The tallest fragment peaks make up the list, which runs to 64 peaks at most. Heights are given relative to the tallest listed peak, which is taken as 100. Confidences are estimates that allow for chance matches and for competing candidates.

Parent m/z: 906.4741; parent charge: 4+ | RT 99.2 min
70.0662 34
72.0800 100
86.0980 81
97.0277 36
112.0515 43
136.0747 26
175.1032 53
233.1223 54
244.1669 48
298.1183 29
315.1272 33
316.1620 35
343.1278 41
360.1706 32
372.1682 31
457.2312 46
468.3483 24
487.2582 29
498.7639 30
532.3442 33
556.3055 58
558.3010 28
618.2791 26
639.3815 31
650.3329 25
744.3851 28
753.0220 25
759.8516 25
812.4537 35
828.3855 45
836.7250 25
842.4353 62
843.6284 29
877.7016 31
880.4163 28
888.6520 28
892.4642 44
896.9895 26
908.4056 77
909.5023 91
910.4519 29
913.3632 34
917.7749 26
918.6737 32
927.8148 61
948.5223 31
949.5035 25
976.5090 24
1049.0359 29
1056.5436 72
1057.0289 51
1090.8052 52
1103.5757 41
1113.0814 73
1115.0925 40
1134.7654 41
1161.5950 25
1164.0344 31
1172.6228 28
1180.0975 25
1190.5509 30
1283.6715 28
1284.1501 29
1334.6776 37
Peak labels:
1283.6715: y12
948.5223: y18²⁺
1056.5436: y20²⁺
1113.0814: y21²⁺
1284.1501: y25²⁺
1334.6776: y26²⁺
927.8148: y27³⁺
316.1620: b3
842.4353: b8
72.0800: immonium V
86.0980: immonium L/I
Proposed sequence: AMLQDIAVLTGGQ[+0.9840]VISEEIGLSLETATLEHLGNAK
Conf.: uncertain, 45%
Also possible: AMLQDIAVLTGGQVISEEIGLSLETATLEHLGNAK with an M+1 precursor - outside chance, 10%
Deamidation and a 13C precursor both add about 1 Da.
Precursor neutral mass: 3621.867 Da

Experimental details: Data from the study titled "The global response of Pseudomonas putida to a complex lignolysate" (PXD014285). The material is from Pseudomonas putida KT2440. Recorded for this sample: strain: KT2440; material: cell pellet; time: 10 hours. Enzyme: trypsin. These spectra were measured on 6550 iFunnel Q-TOF LC/MS.